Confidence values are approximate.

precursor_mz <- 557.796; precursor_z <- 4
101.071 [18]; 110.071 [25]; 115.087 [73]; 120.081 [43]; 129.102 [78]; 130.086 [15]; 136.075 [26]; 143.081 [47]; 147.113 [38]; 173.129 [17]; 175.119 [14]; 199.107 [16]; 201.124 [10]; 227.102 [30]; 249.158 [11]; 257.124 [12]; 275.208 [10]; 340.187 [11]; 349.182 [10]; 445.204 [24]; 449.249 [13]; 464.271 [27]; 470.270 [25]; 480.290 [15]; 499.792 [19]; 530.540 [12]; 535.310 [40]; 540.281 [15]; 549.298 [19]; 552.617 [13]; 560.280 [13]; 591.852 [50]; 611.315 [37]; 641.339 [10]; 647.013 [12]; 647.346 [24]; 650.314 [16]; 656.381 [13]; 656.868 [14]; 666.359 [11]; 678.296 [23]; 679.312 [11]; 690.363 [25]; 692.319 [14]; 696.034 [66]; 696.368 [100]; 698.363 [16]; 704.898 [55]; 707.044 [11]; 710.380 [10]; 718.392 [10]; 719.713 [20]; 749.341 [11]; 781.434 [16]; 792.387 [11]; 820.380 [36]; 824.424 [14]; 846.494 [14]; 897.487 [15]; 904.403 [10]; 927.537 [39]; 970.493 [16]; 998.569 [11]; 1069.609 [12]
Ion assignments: y1 at 147.11; y2 at 275.21; y8 at 927.54; y8²⁺ at 464.27; y9 at 998.57; y9²⁺ at 499.79; y10 at 1069.61; y10²⁺ at 535.31; y11²⁺ at 591.85; y12²⁺ at 656.38; y13²⁺ at 704.90; y13³⁺ at 470.27; y17³⁺ at 647.01; y18³⁺ at 696.03; y19³⁺ at 719.71; b2 at 143.08; b6 at 692.32; b7 at 820.38; y1-H2O at 129.10; y1-NH3 at 130.09; a2 at 115.09; a7 at 792.39; internal PE-CO at 199.11; internal PE at 227.10; internal PEL at 340.19; Q immonium at 101.07; F immonium at 120.08; y17³⁺ 13C at 647.35; y18³⁺ 13C at 696.37
Likeliest peptide: AAFDRMQPELAAPVRDGQKK
ID confidence: secure, 99%
Calculated mass: 2227.1532 Da
Intensity explained: 64%
Backbone bonds with an ion: 12 of 19
Taxon: Akkermansia muciniphila
Measured neutral mass: 2227.155 Da
Order not fixed by the main ion series: D4-M6, P13-Q18

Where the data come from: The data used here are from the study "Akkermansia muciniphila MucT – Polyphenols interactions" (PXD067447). The sample comes from Akkermansia muciniphila ATCC BAA-835. Recorded for this sample: strain: MucT (ATCC BAA-835); material: cells; medium: basal medium; treatment: vehicle control; time: 21 h. Protease: trypsin. Instrument: Orbitrap Exploris 480; fragmentation: HCD.